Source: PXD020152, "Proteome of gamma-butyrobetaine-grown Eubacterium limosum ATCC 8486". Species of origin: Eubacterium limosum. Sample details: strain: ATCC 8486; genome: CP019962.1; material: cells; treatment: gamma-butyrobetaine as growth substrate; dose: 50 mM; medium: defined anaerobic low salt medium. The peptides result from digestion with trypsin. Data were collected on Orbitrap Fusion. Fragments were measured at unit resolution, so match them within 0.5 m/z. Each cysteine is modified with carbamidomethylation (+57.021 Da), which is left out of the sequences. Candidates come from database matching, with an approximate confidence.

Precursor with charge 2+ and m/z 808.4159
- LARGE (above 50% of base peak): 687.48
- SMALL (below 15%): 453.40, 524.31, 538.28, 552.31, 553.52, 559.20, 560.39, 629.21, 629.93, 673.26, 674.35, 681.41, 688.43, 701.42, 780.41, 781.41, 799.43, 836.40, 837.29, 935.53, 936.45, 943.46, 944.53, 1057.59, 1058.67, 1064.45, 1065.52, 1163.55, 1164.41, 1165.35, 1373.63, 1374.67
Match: LEPIVEVYNPEGEK (prob. 99%)
PTMs: none
Monoisotopic mass: 1614.8141 Da
Error: +1.9 ppm
Backbone bonds with an ion: 7 of 13
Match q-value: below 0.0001
Neutral mass: 1614.817 Da
Order not shown by the fragments: L1-E2, P3-I4, P10-K14
Annotated peaks: 552.31: b5, 559.20: y5, 560.39: y5 13C, 673.26: y6, 674.35: y6 13C, 681.41: b6, 687.48: y12²⁺, 780.41: b7, 781.41: b7 13C, 799.43: p-H2O²⁺, 836.40: y7, 837.29: y7 13C, 935.53: y8, 936.45: y8 13C, 943.46: b8, 944.53: b8 13C, 1057.59: b9, 1058.67: b9 13C, 1064.45: y9, 1065.52: y9 13C, 1163.55: y10, 1164.41: y10 13C, 1373.63: y12, 1374.67: y12 13C